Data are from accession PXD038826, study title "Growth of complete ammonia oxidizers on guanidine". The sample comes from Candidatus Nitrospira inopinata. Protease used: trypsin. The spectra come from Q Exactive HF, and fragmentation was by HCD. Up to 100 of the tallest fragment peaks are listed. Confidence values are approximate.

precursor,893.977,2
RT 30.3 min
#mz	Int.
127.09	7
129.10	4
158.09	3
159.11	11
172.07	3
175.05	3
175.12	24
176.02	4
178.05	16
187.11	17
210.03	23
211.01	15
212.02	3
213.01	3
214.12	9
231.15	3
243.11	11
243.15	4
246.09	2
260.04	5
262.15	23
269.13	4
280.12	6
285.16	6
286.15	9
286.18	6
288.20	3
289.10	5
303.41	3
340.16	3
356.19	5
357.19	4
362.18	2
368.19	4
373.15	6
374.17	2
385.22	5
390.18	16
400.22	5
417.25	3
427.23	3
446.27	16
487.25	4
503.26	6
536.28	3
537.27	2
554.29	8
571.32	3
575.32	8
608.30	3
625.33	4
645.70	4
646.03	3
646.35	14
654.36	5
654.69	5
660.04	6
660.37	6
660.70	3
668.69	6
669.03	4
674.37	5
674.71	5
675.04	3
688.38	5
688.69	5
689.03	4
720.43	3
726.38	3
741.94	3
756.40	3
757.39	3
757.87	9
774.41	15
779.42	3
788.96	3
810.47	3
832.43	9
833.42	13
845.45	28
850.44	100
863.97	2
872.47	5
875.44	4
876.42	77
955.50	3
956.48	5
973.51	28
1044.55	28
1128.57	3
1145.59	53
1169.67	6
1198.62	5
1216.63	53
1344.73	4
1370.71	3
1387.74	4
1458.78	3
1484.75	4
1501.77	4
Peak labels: y1 at 175.12 | y2 at 288.20 | y4 at 446.27 | y5 at 575.32 | y6 at 646.35 | y7 at 774.41 | y8 at 845.45 | y9 at 973.51 | y9++ at 487.25 | y10 at 1044.55 | y11 at 1145.59 | y12 at 1216.63 | y13 at 1387.74 | y14 at 1501.77 | b2 at 187.11 | b3 at 286.18 | b4 at 400.22 | b5 at 571.32 | y1-NH3 at 158.09 | y7-H2O at 756.40 | y7-NH3 at 757.39 | y9-H2O at 955.50 | y9-NH3 at 956.48 | y11-NH3 at 1128.57 | y12-H2O at 1198.62 | y13-NH3 at 1370.71 | y14-NH3 at 1484.75 | b5-NH3 at 554.29 | b6-NH3 at 625.33 | b7-NH3 at 726.38 | a2 at 159.11 | internal-VN at 214.12 | internal-K[Carbamyl]A at 243.15 | internal-NK[Carbamyl] at 286.15 | internal-NK[Carbamyl]A at 357.19 | internal-VNK[Carbamyl] at 385.22
Call: SVVNK[Carbamyl]ATAQAQAEGTIR
Confidence: 90%
Modified residues: carbamylation on K5; Calculated mass: 1785.9333 Da; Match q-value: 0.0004; Protein: ADP-L-glycero-D-manno-heptose-6-epimerase (hldD, A0A0S4KLQ1); Observed mass: 1785.939 Da